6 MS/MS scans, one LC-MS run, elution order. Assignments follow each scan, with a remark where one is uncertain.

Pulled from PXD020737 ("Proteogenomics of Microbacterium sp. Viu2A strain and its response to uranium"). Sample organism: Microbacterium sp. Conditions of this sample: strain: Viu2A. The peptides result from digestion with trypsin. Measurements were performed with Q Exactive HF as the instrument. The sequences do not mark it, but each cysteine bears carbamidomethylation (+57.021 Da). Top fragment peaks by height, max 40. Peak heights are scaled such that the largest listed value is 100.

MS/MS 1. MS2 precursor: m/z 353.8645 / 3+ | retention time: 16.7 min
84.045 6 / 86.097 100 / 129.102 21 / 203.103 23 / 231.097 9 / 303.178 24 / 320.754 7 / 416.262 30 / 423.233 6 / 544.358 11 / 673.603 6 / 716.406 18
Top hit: ITEGDKLAGR
Posterior probability: 99%
Mods: none
Matched intensity: 87%
Stretches of unproven order: I1-T2, G4-D5, A8-R10
Matched peaks: 86.097: L/I immonium; 416.262: y4; 303.178: y3; 203.103: int(TE-CO); 716.406: y7; 544.358: y5; 231.097: int(TE); 423.233: y8 2+; 84.045: E-H2O immonium

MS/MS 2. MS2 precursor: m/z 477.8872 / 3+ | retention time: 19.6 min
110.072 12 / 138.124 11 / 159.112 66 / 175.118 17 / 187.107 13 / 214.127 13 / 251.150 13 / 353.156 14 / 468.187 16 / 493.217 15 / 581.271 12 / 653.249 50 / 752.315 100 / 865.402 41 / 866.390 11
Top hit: VSGEGHIVCGTCR
Posterior probability: 99%
Mods: only the fixed ones
Matched intensity: 81%
Stretches of unproven order: V1-S2, G3-H6, G10-C12
Matched peaks: 752.315: y6; 159.112: a2; 653.249: y5; 865.402: y7; 175.118: y1; 493.217: y4; 251.150: int(HI); 187.107: b2; 110.072: H immonium

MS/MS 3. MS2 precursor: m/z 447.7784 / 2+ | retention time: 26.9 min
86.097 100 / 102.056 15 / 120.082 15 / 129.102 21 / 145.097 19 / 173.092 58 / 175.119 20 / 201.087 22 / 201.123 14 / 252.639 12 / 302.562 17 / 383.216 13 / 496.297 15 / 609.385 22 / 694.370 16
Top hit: TAIIIAHR
Posterior probability: 95%
Mods: none
Matched intensity: 65%
Stretches of unproven order: T1-A2, A6-H7
Matched peaks: 86.097: L/I immonium; 173.092: b2; 609.385: y5; 175.119: y1; 145.097: a2; 496.297: y4; 383.216: y3

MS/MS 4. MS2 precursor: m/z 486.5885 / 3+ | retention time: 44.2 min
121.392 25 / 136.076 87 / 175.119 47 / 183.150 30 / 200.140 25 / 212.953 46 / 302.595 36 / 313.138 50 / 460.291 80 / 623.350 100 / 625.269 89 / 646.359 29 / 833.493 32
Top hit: TRHDDPLYLTAR
Posterior probability: 90%
Mods: none
Matched intensity: 72%
Stretches of unproven order: T1-D5, P6-L7, L9-A11
Matched peaks: 623.350: y5; 625.269: b5; 136.076: Y immonium; 460.291: y4; 313.138: b5 2+; 175.119: y1; 833.493: y7

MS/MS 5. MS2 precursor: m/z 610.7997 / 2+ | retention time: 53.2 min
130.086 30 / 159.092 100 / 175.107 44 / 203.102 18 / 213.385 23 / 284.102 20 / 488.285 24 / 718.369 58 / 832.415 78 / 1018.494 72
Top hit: TTWNTEELAR
Posterior probability: 90%
Mods: none
Matched intensity: 85%
Stretches of unproven order: T5-E6, E7-R10
Matched peaks: 159.092: W immonium; 832.415: y7; 1018.494: y8; 718.369: y6; 175.107: a2; 488.285: y4; 203.102: b2

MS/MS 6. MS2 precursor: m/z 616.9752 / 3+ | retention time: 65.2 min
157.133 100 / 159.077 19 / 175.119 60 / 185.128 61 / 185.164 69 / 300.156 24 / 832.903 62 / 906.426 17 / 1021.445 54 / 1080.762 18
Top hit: LADAADITFVGRDEAER
Posterior probability: 60%
Matched peaks: 157.133: a2; 832.903: y15 2+; 185.128: b2; 175.119: y1; 300.156: b3